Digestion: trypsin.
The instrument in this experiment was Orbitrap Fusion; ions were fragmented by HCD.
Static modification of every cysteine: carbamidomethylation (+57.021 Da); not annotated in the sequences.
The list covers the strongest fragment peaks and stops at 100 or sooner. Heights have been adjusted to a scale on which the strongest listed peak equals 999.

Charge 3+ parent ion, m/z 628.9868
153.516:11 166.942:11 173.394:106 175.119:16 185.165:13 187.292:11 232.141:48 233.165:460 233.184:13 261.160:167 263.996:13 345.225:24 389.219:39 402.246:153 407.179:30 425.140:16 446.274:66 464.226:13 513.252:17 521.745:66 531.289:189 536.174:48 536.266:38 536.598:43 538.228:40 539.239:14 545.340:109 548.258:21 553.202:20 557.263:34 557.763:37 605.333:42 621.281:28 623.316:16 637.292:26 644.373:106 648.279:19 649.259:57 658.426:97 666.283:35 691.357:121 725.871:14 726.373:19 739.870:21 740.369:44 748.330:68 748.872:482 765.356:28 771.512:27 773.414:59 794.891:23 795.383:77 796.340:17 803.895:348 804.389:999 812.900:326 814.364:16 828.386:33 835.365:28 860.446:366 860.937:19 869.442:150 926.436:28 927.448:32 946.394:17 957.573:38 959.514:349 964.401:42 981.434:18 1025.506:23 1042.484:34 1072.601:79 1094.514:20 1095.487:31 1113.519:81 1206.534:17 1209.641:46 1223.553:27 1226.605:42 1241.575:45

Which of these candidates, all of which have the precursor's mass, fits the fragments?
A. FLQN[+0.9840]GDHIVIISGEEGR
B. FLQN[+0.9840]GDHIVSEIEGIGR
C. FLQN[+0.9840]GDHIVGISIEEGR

Result: B, FLQN[+0.9840]GDHIVSEIEGIGR. b and y ions matched in the spectrum: 17 for A, 22 for B and 17 for C.

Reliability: very strong, 99%
Marked peaks:
| m/z | ion |
|---|---|
| 175.119 | y1 |
| 232.141 | y2 |
| 345.225 | y3 |
| 402.246 | y4 |
| 531.289 | y5 |
| 644.373 | y6 |
| 773.414 | y7 |
| 860.446 | y8 |
| 959.514 | y9 |
| 1072.601 | y10 |
| 605.333 | y11++ |
| 691.357 | y13++ |
| 748.872 | y14++ |
| 812.900 | y15++ |
| 869.442 | y16++ |
| 261.160 | b2 |
| 389.219 | b3 |
| 407.179 | b7++ |
| 926.436 | b8 |
| 1025.506 | b9 |
| 513.252 | b9++ |
| 1241.575 | b11 |
| 739.870 | y14-H2O++ |
| 803.895 | y15-H2O++ |
| 804.389 | y15-NH3++ |
| 860.937 | y16-NH3++ |
| 548.258 | b10-NH3++ |
| 233.165 | a2 |
| 623.316 | p-NH3+++ |
| 425.140 | int. N[+0.9840]GDH |